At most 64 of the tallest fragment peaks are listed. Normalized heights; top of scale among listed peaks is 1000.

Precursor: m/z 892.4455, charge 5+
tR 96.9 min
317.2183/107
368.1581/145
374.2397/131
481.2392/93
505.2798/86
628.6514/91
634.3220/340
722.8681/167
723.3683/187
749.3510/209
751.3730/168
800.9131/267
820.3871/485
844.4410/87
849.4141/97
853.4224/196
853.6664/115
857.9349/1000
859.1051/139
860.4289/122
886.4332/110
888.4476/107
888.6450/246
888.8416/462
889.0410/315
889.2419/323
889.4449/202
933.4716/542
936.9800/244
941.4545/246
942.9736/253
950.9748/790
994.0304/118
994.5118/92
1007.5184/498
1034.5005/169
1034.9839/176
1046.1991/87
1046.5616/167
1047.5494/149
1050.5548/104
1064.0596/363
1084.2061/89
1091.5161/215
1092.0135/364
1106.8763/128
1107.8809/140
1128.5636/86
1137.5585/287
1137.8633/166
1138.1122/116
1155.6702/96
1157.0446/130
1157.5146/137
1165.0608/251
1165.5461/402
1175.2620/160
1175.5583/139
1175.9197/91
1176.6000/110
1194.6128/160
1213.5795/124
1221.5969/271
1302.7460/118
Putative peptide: (+42.01)-NNNKLREYQLEGVNWLLFNWYNMRNC(+57.02)ILADEMGLGK
Estimated confidence: fairly confident
Close rivals: none in contention
Elemental formula: C198H301N55O57S3 | Mass error: +9.0 ppm | Bonds covered: 16 of 35 | Species: Homo sapiens | Neutral mass: 4457.191 Da
Peak assignments: 317.2183 -> y(3); 374.2397 -> y(4); 505.2798 -> y(5); 634.3220 -> y(6); 722.8681 -> b(11)^2; 723.3683 -> b(11)^2 isotope; 749.3510 -> y(7); 751.3730 -> b(12)^2; 800.9131 -> b(13)^2; 820.3871 -> y(8); 849.4141 -> b(14)-17^2; 853.4224 -> y(21)^3; 857.9349 -> b(14)^2; 888.8416 -> parent-18^5; 889.0410 -> parent-17^5; 889.2419 -> parent-17^5 isotope; 889.4449 -> parent-17^5 2nd isotope; 933.4716 -> y(9); 950.9748 -> b(15)^2; 1007.5184 -> b(16)^2; 1046.5616 -> y(10); 1064.0596 -> b(17)^2; 1128.5636 -> b(18)-18^2; 1157.5146 -> y(19)-18^2; 1175.9197 -> b(27)^3; 1194.6128 -> b(19)^2; 1213.5795 -> b(28)^3

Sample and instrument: Organism(s): Homo sapiens. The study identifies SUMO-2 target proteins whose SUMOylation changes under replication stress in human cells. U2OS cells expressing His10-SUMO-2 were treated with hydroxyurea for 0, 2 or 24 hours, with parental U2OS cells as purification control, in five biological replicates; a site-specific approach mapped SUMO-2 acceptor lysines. The peptides result from digestion with trypsin. The data were collected using HCD fragmentation.